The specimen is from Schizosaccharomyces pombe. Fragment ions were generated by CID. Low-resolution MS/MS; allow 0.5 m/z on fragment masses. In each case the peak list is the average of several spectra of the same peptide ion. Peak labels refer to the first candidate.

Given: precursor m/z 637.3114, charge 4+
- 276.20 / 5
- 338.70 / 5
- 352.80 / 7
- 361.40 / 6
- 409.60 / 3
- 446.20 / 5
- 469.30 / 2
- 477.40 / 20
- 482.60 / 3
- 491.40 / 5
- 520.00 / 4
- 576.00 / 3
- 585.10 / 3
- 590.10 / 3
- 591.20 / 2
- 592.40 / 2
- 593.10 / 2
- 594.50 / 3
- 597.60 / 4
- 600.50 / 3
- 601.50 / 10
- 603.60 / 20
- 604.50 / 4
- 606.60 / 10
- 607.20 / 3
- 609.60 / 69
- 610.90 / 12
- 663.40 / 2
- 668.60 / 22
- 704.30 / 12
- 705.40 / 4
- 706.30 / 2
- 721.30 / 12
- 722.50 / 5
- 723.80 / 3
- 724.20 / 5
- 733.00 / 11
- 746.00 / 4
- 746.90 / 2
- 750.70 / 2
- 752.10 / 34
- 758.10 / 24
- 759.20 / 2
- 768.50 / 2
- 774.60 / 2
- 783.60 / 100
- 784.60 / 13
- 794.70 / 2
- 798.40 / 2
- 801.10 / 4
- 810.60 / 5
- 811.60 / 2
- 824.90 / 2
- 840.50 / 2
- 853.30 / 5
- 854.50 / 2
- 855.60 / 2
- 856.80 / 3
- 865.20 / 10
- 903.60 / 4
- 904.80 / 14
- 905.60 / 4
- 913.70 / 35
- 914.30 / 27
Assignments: {"606.60": "b10++", "607.20": "b5", "609.60": "y15+++", "610.90": "y10-H2O++", "663.40": "y5", "668.60": "y11++", "704.30": "b6-NH3", "705.40": "b6-NH3 M+1", "721.30": "b6", "733.00": "y12++", "758.10": "y19+++ or b19+++", "783.60": "y13++", "865.20": "y14++", "913.70": "y15++"}
Proposed peptide: FKPAYNPYTEPSLEVFSYHEK
How sure: 0.99
Monoisotopic mass: 2545.2165 Da | From protein: Phenylalanine--tRNA ligase alpha subunit (frs2, O42870) | Protein's organism: Schizosaccharomyces pombe | Order taken from the database: F1-Y5, P11-F16, S17-K21